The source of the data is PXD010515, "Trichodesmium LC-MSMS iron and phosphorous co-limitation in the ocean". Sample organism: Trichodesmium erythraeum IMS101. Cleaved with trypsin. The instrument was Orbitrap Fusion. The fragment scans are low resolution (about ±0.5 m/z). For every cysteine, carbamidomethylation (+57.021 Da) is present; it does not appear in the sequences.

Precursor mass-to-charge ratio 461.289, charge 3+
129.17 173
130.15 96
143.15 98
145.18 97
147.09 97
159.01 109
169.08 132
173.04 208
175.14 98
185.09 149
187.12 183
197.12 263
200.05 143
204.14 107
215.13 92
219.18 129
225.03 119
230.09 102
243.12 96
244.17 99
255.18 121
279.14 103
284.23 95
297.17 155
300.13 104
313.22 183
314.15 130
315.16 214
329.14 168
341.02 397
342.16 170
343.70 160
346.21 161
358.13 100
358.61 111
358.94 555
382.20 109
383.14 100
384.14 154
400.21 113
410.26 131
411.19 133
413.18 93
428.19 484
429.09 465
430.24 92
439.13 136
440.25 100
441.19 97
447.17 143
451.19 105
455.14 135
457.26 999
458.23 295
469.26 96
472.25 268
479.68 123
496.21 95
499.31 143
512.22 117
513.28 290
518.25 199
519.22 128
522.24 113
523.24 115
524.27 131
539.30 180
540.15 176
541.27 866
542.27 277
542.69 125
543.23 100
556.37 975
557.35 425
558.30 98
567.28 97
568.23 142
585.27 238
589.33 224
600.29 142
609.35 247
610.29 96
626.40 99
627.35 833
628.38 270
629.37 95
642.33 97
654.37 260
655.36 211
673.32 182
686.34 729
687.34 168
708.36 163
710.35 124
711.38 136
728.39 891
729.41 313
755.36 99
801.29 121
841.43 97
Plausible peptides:
#1 KADILITAVGRPK, 99%
Formula: C62H112N18O17; Calculated mass: 1380.8453 Da; Bonds covered: 11 of 12; Protein match: Bifunctional protein FolD (folD, Q10X46); Position in protein: 201-213; Protein's organism: Trichodesmium erythraeum; Precursor neutral mass: 1380.845 Da; Order not fixed by the main ion series: K1-A2
Fragment ions:
  147.09 y1
  200.05 b2
  244.17 y2
  315.16 b3
  382.20 y3-18
  400.21 y3
  411.19 b4-17
  428.19 b4
  457.26 y4
  458.23 y4 isotope
  523.24 b5-18
  524.27 b5-17
  539.30 y5-17
  541.27 b5
  542.27 b5 isotope
  556.37 y5
  557.35 y5 isotope
  627.35 y6 or y12(2+)
  654.37 b6
  728.39 y7
  729.41 y7 isotope
  755.36 b7
  841.43 y8